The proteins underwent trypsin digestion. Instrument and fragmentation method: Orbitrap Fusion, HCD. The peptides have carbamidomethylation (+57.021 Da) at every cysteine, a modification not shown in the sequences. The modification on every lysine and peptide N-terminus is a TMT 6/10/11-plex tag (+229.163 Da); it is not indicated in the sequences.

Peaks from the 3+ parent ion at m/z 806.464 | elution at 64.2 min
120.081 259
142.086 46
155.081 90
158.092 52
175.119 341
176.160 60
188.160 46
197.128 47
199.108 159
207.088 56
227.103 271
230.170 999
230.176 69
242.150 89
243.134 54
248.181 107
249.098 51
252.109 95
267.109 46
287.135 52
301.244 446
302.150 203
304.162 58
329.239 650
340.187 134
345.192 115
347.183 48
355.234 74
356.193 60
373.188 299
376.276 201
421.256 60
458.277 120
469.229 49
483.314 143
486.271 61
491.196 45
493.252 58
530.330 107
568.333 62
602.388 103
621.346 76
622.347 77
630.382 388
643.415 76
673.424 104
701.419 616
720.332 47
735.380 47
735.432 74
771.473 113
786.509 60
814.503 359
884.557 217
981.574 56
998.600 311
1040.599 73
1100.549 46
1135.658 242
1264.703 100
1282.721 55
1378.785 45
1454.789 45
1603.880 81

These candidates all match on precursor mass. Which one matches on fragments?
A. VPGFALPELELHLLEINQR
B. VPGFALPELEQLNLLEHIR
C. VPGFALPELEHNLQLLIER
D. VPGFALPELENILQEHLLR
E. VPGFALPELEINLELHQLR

Answer: C
In terms of matched b and y ions, the counts are 12 for A, 12 for B, 18 for C, 12 for D and 12 for E.

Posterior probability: 99%
Peak identities:
m/z 230.170: cleaved tag
m/z 329.239: b1
m/z 701.419: b5
m/z 301.244: a1
m/z 630.382: b4
m/z 814.503: b6
m/z 175.119: y1
m/z 998.600: y8
m/z 373.188: internal-PGFA
m/z 227.103: internal-PE
m/z 120.081: F immonium
m/z 1135.658: y9
m/z 884.557: y7
m/z 302.150: internal-PGF
m/z 199.108: internal-PE-CO
m/z 483.314: b3
m/z 340.187: internal-LPE
m/z 771.473: y6
m/z 530.330: y4
m/z 673.424: a5
m/z 602.388: a4
m/z 1264.703: y10
m/z 252.109: internal-HN
m/z 155.081: internal-PG
m/z 242.150: internal-LQ
m/z 1603.880: y13
m/z 643.415: y5
m/z 355.234: internal-LQL
m/z 1040.599: b8
m/z 568.333: y9²⁺
m/z 486.271: internal-PGFAL
m/z 356.193: internal-NLQ
m/z 786.509: a6
m/z 493.252: internal-HNLQ
m/z 304.162: y2
m/z 981.574: y8-NH3
m/z 1282.721: b10
m/z 243.134: internal-EL
m/z 287.135: y2-NH3
m/z 158.092: y1-NH3
m/z 249.098: internal-EH-H2O
m/z 469.229: internal-PELE
m/z 720.332: internal-PELEHN
m/z 267.109: internal-EH